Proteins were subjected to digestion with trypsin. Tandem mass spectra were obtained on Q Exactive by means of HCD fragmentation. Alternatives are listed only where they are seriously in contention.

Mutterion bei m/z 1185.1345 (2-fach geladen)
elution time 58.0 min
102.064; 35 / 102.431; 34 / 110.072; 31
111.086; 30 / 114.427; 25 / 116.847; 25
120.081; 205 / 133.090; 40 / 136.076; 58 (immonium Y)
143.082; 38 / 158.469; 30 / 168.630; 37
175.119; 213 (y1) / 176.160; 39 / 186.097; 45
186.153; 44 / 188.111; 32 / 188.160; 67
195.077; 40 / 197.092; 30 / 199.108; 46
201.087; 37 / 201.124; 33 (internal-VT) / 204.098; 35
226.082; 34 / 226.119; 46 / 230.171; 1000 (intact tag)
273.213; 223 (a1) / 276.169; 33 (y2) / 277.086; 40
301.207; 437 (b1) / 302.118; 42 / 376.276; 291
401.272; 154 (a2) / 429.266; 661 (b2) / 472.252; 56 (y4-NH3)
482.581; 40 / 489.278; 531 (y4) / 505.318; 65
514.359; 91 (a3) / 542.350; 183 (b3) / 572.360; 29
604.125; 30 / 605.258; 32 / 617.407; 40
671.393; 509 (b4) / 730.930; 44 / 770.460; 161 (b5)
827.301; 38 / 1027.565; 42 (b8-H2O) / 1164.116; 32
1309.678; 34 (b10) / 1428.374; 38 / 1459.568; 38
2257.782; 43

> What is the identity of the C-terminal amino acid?
Arginine (R)

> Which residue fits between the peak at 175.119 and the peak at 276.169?
Measured gap 101.050 versus residue mass 101.048: a match to threonine (T).

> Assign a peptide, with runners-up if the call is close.
[+229.1629]-AQIEVTSSYTMLVIDNVTR (prob. 0.99)